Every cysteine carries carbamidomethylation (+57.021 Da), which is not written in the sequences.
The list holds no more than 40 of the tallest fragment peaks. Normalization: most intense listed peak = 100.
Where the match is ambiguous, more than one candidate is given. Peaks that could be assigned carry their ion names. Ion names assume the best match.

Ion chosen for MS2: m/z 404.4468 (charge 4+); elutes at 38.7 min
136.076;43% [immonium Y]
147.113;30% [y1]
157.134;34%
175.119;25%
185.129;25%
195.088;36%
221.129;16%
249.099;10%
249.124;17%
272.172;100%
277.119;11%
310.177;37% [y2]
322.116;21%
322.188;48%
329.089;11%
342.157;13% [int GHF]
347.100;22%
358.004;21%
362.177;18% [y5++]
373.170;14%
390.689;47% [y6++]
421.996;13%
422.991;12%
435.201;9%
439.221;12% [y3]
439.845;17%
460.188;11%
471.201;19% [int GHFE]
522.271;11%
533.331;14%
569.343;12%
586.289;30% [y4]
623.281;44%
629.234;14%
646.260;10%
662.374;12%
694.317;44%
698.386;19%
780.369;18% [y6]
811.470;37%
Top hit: NEHINNIGHFEYK - 99%
Chemical formula: C72H103N21O22; Theoretical neutral mass: 1613.7587 Da; Error: -0.3 ppm; Matched intensity: 28%; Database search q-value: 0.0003; From protein: Inner centromere protein ARK-binding domain-containing protein (PBANKA_1343200, A0A509AQF6); Position in protein: 2048-2060; Protein's organism: Plasmodium berghei; Measured neutral mass: 1613.758 Da

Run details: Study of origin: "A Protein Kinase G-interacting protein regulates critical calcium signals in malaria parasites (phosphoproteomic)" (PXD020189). Biological source: Plasmodium berghei ANKA. Sample details: strain: ANKA. Proteolysis: trypsin. Mass spectrometer: Orbitrap Fusion Lumos.